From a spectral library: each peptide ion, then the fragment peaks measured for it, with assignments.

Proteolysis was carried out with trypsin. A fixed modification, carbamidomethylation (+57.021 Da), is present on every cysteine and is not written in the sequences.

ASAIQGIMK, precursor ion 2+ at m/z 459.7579
101.071 | 79 [imm(Q)]
104.053 | 81 [imm(M)]
113.071 | 190
129.102 | 855 [y1-H2O]
130.086 | 176 [y1-NH3]
131.081 | 826 [a2]
141.066 | 199 [b2-H2O]
142.123 | 74
143.118 | 45 [int GI-CO]
147.113 | 492 [y1]
157.097 | 192
157.133 | 552 [int AI-CO]
159.076 | 610 [b2]
167.081 | 196
171.112 | 96 [int GI]
185.128 | 123 [int AI]
185.164 | 371
186.087 | 88 [int QG]
187.144 | 132
212.103 | 942 [b3-H2O]
213.160 | 148
218.149 | 212
230.113 | 156 [b3]
242.149 | 225 [int IQ]
260.142 | 84 [y2-H2O]
270.180 | 149
271.177 | 84
278.153 | 614 [y2]
282.145 | 45
299.171 | 427 [int IQG]
300.155 | 129
303.349 | 77
313.187 | 85 [int AIQ]
315.203 | 103
327.166 | 84
332.127 | 160
337.187 | 77
345.204 | 148 [y6^2]
349.189 | 256
353.182 | 46
370.208 | 344 [int AIQG]
384.260 | 122
391.237 | 101 [y3]
403.164 | 110
412.255 | 106 [int IQGI]
430.211 | 90 [int QGIM]
448.257 | 779 [y4]
455.297 | 123
478.234 | 83
483.291 | 128
549.268 | 649
558.306 | 281
559.289 | 690 [y5-NH3]
576.316 | 953 [y5]
648.337 | 593
689.400 | 964 [y6]
702.414 | 45
703.416 | 168
760.437 | 999 [y7]
761.431 | 437
762.423 | 141
804.460 | 86
829.458 | 44 [y8-H2O]
847.469 | 331 [y8]
Assignment confidence: very high